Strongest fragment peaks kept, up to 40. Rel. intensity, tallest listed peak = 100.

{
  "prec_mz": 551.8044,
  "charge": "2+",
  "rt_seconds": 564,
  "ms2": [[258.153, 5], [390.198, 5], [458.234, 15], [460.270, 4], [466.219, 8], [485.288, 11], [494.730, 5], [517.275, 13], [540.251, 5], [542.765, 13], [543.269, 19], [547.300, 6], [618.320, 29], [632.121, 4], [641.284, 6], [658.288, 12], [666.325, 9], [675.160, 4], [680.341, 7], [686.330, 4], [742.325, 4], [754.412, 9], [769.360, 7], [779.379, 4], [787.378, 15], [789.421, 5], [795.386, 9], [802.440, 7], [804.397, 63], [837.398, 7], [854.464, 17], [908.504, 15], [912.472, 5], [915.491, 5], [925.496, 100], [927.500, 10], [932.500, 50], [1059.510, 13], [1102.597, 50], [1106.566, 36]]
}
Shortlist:
1. [Carbamidomethyl]-LKWTNQQK (likely)
Labelled peaks: 458.234: y7-NH3++; 485.288: b3; 517.275: y4; 618.320: y5; 787.378: y6-NH3; 804.397: y6; 932.500: y7; 1102.597: precursor

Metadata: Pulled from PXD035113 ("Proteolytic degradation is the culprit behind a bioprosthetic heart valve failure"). The analysed material came from Homo sapiens. Digested with trypsin. Instrument = maXis.